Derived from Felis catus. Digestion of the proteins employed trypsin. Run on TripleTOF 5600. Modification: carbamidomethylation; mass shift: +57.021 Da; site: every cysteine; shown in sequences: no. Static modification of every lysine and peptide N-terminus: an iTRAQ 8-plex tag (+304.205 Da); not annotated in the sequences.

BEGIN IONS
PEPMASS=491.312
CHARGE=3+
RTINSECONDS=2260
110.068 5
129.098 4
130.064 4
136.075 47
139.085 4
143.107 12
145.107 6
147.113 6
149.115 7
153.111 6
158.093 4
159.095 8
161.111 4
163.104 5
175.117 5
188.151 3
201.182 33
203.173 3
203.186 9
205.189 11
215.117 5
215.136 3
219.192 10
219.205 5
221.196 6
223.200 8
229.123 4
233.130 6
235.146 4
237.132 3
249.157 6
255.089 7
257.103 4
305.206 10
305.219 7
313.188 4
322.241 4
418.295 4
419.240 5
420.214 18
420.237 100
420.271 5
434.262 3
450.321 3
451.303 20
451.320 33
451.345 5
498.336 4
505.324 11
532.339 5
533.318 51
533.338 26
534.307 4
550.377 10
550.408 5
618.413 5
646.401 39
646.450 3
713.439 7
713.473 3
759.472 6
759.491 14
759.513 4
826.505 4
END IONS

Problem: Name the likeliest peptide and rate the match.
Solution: DIILYVK (confident)

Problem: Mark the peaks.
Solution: 451.320 -> y1 | 550.377 -> y2 | 713.439 -> y3 | 420.237 -> b1 | 533.318 -> b2 | 646.401 -> b3 | 759.491 -> b4 | 505.324 -> a2 | 618.413 -> a3 | 136.075 -> Imm-Y

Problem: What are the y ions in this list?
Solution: y1, y2 and y3.

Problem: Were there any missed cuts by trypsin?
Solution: There are none.